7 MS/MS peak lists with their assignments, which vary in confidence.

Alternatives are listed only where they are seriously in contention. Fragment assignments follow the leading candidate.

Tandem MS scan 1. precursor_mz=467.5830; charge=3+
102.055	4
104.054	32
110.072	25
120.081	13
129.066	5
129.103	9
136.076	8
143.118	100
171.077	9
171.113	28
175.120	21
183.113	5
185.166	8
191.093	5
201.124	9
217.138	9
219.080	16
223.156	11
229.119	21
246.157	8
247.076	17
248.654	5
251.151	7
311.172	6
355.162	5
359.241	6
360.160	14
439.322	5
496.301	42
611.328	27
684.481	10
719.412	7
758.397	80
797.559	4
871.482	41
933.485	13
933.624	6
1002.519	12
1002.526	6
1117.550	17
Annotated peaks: 175.120 is y1, 246.157 is y2, 359.241 is y3, 496.301 is y4, 248.654 is y4++, 611.328 is y5, 758.397 is y6, 871.482 is y7, 1002.519 is y8, 1117.550 is y9, 171.113 is b2, 143.118 is a2, 201.124 is int LD-CO, 219.080 is int DM-CO, 223.156 is int HI-CO, 229.119 is int LD, 247.076 is int DM, 251.151 is int HI, 360.160 is int LDM, 104.054 is imm(M), 110.072 is imm(H), 120.081 is imm(F)
Leading candidate: AVLDMLFDHIAR, 99%
Modified residues: none
Bonds covered: 10 of 11
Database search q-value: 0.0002
Order taken from the database: A1-V2

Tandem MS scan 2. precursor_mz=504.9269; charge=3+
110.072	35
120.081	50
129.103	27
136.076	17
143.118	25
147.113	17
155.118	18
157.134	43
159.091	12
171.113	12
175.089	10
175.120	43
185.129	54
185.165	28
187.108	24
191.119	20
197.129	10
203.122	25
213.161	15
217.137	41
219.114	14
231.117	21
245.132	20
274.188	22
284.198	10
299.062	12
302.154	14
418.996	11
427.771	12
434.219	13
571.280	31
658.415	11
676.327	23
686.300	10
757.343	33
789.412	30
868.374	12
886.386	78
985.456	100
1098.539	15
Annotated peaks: 175.120 is y1, 434.219 is y4, 571.280 is y5, 686.300 is y6, 757.343 is y7, 886.386 is y8, 985.456 is y9, 1098.539 is y10, 185.129 is b2, 284.198 is b3, 868.374 is y8-H2O, 157.134 is a2, 143.118 is int AV-CO, 171.113 is int AV, 185.165 is int IV-CO, 203.122 is int VM-CO, 213.161 is int IV, 217.137 is int MI-CO, 231.117 is int VM, 245.132 is int MI, 302.154 is int AVM, 110.072 is imm(H)
Leading candidate: LAVMIVEADHAGMR, 99%
Modified residues: none
Bonds covered: 10 of 13
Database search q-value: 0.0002
Order taken from the database: L1-A2, A11-M13

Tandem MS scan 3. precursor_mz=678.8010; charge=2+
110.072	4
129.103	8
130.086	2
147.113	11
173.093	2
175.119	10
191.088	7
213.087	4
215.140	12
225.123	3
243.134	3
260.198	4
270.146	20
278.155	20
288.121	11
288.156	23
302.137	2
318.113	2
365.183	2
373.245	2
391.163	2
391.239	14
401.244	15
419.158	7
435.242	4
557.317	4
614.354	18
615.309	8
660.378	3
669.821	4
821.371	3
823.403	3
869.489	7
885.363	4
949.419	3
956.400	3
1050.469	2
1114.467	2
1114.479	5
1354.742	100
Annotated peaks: 147.113 is y1, 435.242 is y3, 885.363 is y7, 956.400 is y8, 1114.467 is y10, 243.134 is b2, 129.103 is y1-H2O, 130.086 is y1-NH3, 949.419 is y9-CH4SO, 1050.469 is y10-CH4SO, 225.123 is b2-H2O, 215.140 is a2
Leading candidate: ELTGAGM[+15.9949]MDC[+57.0215]KK, 45%; ELTGAGMM[+15.9949]DC[+57.0215]KK, 45%
The doubt is over which residue is modified.

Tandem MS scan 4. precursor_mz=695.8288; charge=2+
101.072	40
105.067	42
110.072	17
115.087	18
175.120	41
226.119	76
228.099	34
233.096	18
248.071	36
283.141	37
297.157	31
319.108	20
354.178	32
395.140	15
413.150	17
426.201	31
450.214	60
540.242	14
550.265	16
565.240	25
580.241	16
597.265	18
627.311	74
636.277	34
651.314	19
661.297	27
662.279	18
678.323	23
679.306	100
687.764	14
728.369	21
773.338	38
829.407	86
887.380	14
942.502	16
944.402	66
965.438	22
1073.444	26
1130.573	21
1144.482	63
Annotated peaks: 175.120 is y1, 627.311 is y5, 829.407 is y7, 942.502 is y8, 1130.573 is y10, 233.096 is a2
Leading candidate: EMSTITTPPEER, 99%
Modified residues: none
Bonds covered: 5 of 11
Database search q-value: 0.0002
Order taken from the database: E1-M2, S3-T4, P8-E11

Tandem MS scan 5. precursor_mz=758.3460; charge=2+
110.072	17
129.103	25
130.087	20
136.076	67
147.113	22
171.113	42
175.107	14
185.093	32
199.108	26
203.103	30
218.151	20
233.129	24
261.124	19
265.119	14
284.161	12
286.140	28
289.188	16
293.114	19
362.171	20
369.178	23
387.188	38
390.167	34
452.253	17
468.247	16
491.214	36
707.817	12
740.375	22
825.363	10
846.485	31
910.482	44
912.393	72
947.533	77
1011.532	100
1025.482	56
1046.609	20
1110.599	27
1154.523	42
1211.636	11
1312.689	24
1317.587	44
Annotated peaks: 147.113 is y1, 218.151 is y2, 289.188 is y3, 452.253 is y4, 825.363 is y7, 912.393 is y8, 1025.482 is y9, 1154.523 is y10, 1317.587 is y11, 707.817 is y12++, 199.108 is b2, 362.171 is b3, 491.214 is b4, 129.103 is y1-H2O, 130.087 is y1-NH3, 171.113 is a2, 233.129 is int PY-CO, 261.124 is int PY, 265.119 is int YE-CO, 293.114 is int YE, 390.167 is int PYE, 136.076 is imm(Y)
Leading candidate: TPYEISDEEYAAK, 99%
Modified residues: none
Bonds covered: 10 of 12
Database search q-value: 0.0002
Order taken from the database: D7-E9

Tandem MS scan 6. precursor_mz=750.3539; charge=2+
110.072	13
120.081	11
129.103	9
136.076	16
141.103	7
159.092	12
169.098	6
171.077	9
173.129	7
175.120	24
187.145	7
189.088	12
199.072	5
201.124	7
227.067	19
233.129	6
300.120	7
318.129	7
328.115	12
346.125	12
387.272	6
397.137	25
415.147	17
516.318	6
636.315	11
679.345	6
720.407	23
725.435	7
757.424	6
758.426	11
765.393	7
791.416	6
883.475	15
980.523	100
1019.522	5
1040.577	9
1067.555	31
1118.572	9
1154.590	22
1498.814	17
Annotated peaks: 175.120 is y1, 387.272 is y3, 516.318 is y4, 720.407 is y6, 883.475 is y7, 980.523 is y8, 1067.555 is y9, 1154.590 is y10, 346.125 is b3, 227.067 is b2-H2O, 328.115 is b3-H2O, 415.147 is b4-H2O, 318.129 is a3, 171.077 is int TS-H2O, 189.088 is int TS, 120.081 is imm(F), 136.076 is imm(Y)
Leading candidate: [+42.0106]-SDTSSPYGFELVR, 99%
Modified residues: acetylation on the N-terminus
Bonds covered: 8 of 12
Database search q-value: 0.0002
Order taken from the database: S1-T3, G8-F9, L11-V12

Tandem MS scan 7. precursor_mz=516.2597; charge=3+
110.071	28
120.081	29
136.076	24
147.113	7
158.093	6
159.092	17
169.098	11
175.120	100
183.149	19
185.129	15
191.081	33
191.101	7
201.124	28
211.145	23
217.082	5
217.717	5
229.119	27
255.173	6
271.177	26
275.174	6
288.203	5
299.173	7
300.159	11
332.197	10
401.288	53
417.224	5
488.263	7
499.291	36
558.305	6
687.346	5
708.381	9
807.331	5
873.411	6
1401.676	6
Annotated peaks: 175.120 is y1, 558.305 is y5, 687.346 is y6, 873.411 is y7, 229.119 is b2, 300.159 is b3, 158.093 is y1-NH3, 201.124 is a2, 299.173 is int ALN, 120.081 is imm(F), 159.092 is imm(W)
Leading candidate: DLALNFWESQAPR, 99%
Modified residues: none
Bonds covered: 6 of 12
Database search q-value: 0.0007
Order taken from the database: D1-L2, L4-F6, S9-P12

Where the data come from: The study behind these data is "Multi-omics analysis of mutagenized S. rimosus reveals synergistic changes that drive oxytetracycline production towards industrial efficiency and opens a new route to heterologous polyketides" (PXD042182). The analysed material came from Streptomyces rimosus subsp. rimosus. Multi-omics comparison of wild-type Streptomyces rimosus with a classical-mutagenesis oxytetracycline hyperproducer, and a derivative in which the oxytetracycline cluster was deleted, grown in mannitol minimal medium. Label-free proteomes were taken during the oxytetracycline production phase (24 h) in biological triplicates. The runs here are MaxQuant peak-list partitions that each contain spectra from all samples. The proteins were cleaved with trypsin. The spectra were recorded on Q Exactive HF. Fragment peaks have been charge-reduced to 1+ wherever their charge could be determined.